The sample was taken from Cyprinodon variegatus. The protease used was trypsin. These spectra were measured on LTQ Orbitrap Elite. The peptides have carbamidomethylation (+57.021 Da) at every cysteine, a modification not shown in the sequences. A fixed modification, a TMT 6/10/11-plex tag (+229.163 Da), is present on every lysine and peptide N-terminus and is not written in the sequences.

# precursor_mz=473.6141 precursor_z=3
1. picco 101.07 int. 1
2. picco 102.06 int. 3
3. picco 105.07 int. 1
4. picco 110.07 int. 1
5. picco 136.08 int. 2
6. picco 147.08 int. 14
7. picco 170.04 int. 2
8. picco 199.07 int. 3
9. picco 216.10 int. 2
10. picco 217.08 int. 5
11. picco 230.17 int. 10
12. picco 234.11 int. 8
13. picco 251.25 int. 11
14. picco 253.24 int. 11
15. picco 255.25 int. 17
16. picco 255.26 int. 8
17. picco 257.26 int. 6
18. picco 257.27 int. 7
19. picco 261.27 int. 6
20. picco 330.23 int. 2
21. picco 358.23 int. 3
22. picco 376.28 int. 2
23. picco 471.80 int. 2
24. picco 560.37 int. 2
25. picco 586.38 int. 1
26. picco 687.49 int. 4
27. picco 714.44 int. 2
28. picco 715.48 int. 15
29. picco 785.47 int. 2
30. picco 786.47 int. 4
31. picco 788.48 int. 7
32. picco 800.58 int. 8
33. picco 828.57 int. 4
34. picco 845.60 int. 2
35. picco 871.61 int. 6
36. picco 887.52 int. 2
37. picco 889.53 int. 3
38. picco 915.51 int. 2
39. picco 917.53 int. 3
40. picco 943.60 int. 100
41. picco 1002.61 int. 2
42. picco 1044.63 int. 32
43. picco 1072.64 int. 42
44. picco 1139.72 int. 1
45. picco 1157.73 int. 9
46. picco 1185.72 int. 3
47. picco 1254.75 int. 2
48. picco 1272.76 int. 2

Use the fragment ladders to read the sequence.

The neutral mass is 1417.820 Da for the 3+ precursor at m/z 473.6141.

Beginning at a proton (1.007), read the b ions from the N-terminus:
b1 358.23: +357.22 = Q with the terminal +229.16
b2 715.48: +357.25 = K(+229.16)
b3 828.57: +113.09 = L/I
b4 943.60: +115.03 = D
b5 1072.64: +129.04 = E
b6 1185.72: +113.08 = L/I
b7 1272.76: +87.04 = S
Final b -> MH+ less water: 128.06 = Q

The peptide comes out as QKIDEISQ, calculated mass 1417.818 Da. Telling L from I takes more than these masses.

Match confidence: near certain
What each peak is:
mz,ion
101.07,imm Q
102.06,imm E
147.08,y1
216.10,y2-18
217.08,y2-17
230.17,cleaved tag
234.11,y2
330.23,a1
358.23,b1
586.38,int(KID)
687.49,a2
715.48,b2
800.58,a3
828.57,b3
943.60,b4
1072.64,b5
1157.73,a6
1185.72,b6
1254.75,b7-18
1272.76,b7